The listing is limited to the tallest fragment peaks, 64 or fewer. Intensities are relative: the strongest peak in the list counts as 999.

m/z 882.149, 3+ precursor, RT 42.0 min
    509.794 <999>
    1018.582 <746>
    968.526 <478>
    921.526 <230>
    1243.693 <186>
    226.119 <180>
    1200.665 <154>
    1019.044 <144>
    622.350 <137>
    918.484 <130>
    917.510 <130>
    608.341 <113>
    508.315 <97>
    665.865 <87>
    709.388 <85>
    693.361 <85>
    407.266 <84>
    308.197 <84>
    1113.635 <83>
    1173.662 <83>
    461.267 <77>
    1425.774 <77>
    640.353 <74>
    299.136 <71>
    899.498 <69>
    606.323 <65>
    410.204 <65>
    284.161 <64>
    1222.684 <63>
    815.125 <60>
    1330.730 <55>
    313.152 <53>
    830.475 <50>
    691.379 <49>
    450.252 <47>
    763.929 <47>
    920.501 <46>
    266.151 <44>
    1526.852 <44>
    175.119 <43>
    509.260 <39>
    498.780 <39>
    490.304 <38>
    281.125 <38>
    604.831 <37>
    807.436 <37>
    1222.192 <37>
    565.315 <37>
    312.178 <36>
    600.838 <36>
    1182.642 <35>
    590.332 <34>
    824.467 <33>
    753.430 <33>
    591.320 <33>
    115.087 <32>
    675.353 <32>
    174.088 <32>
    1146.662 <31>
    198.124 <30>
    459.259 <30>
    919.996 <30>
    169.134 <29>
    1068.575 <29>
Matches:
- NSPPLVTPPQSPVSPQPPAITQVHR | almost certain, 99%
Elemental formula: C118H190N34O35; Calculated monoisotopic mass: 2643.4133 Da; Matched intensity: 79%; Bond coverage: 17 of 24; Protein's organism: Homo sapiens
Peak annotations:
ion	m/z
y9++	509.794
y9	1018.582
y18++	968.526
y8	921.526
y11	1243.693
internal-PQ	226.119
y19++	1019.044
y11++	622.350
b6	608.341
internal-PPLVT	508.315
y12++	665.865
b7	709.388
internal-PPLV	407.266
internal-PPL	308.197
y22++	1173.662
y8++	461.267
y5	640.353
b3	299.136
internal-PPQSPV	606.323
internal-PPQS	410.204
internal-SPV	284.161
y23+++	815.125
y12	1330.730
internal-PQS	313.152
b7-H2O	691.379
y14++	763.929
y17++ M+1	920.501
internal-PPA	266.151
y14	1526.852
y1	175.119
b3-H2O	281.125
y15++	807.436
y10-NH3++	565.315
y2	312.178
b6-H2O	590.332
y7	824.467
y6	753.430
b6-NH3	591.320
a2	174.088
internal-PQ-CO	198.124
y17++	919.996
y20++	1068.575

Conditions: The biological source of the sample is Homo sapiens. Ions fragmented via HCD.